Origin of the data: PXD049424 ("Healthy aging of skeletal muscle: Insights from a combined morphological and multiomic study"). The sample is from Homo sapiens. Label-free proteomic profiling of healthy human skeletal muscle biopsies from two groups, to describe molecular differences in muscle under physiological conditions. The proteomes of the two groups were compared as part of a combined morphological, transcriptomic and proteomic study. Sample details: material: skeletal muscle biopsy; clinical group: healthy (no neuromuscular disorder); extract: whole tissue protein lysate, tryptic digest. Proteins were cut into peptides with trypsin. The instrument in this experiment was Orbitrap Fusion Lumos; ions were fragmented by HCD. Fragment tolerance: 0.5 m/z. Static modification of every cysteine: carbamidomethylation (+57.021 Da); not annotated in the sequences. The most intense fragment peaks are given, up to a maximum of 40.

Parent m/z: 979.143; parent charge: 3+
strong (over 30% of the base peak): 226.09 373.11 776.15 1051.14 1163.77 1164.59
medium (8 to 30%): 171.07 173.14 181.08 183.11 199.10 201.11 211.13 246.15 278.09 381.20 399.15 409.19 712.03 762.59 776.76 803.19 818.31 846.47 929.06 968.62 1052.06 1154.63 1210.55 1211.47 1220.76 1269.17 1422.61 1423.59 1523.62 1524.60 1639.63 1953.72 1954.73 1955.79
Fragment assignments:
246.15	y2
818.31	y8
1210.55	y11
1422.61	y13
712.03	y13^2
1523.62	y14
762.59	y14^2
929.06	y17^2
1953.72	y18
1051.14	y19^2
1163.77	y21^2
776.15	y21^3
1220.76	y22^2
1269.17	y23^2
201.11	b2
399.15	b4
968.62	y18-18^2
183.11	b2-18
381.20	b4-18
173.14	a2
846.47	y23^3 or y16-18^2
1211.47	y11 iso1
1423.59	y13 iso1
1954.73	y18 iso1
Candidate: AEPTPLPQ(deam)FPFADTPDTYKSEAGVEVK
Match confidence: moderate
Close rivals: none
Precursor neutral mass: 2934.407 Da